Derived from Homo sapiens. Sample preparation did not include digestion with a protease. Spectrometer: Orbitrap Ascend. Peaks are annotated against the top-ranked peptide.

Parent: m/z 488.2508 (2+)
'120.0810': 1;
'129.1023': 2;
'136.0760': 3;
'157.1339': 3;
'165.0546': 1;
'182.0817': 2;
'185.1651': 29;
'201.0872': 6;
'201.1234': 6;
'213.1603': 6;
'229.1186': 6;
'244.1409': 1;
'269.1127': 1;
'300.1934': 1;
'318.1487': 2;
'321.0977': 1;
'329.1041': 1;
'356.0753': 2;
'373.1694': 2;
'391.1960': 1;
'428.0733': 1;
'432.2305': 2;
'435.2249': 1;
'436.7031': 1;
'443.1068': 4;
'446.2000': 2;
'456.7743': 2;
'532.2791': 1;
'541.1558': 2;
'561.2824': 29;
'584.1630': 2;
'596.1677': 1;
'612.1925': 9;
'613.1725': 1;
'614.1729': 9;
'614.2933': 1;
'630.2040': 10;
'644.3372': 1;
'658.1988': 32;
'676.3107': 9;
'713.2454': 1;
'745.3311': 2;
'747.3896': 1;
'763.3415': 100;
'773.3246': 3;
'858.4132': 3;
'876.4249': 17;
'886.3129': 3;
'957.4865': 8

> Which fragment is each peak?
a2	185.1651
int LS	201.1234
b2	213.1603
y4-NH3++	229.1186
int SR	244.1409
b3	300.1934
y3	318.1487
y7-H2O++	373.1694
int SDSR	446.2000
y5	561.2824
y6	676.3107
y7-H2O	745.3311
y7	763.3415
y8-H2O	858.4132
y8	876.4249

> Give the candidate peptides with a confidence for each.
VLSDSRPAM (confidence 99%)

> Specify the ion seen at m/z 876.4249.
The peak at m/z 876.4249 is assigned to y8, which represents the last 8 residues (LSDSRPAM), charge 1+.

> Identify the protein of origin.
Coronin-1B (CORO1B, Q9BR76), residues 411 to 419.